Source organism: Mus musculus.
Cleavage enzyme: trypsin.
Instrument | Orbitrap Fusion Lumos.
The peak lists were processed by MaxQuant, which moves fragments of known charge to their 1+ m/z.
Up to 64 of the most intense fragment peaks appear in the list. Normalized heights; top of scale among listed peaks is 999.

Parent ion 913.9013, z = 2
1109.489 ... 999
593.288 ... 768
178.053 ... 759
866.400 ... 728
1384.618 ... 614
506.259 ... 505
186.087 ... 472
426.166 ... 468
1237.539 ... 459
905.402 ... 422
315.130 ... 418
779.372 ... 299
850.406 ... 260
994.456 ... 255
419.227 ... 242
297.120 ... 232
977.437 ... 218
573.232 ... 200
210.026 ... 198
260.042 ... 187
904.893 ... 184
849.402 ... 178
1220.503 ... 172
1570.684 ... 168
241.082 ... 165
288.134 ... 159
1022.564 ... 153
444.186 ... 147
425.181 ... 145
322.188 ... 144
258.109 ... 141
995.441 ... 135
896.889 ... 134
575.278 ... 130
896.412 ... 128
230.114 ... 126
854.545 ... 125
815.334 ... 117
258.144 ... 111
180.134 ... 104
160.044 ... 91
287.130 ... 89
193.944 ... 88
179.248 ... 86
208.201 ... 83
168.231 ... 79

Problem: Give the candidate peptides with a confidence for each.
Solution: QEGQFQDQSWSSGSQK
Estimated probability: 0.99

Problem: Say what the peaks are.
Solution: 186.087 [internal GQ]; 230.114 [a2+]; 241.082 [b2-NH3+]; 258.109 [b2+]; 258.144 [y2-NH3+]; 297.120 [b3-H2O+]; 315.130 [b3+]; 419.227 [y4+]; 425.181 [b4-H2O+]; 426.166 [b4-NH3+]; 506.259 [y5+]; 573.232 [b5-NH3+]; 575.278 [y6-H2O+]; 593.288 [y6+]; 779.372 [y7+]; 815.334 [b7-H2O+]; 866.400 [y8+]; 904.893 [parent-H2O++]; 977.437 [y9-NH3+]; 994.456 [y9+]; 1109.489 [y10+]; 1237.539 [y11+]; 1384.618 [y12+]

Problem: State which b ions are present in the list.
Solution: b2 and b3.

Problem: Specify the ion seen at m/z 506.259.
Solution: Peak at m/z 506.259, assigned y5+: the last 5 residues (SGSQK), charge 1+.

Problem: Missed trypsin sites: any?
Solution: No missed cleavages.

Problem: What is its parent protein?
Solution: Ubiquitin carboxyl-terminal hydrolase 36 (Usp36, B1AQJ2), residues 851 to 866.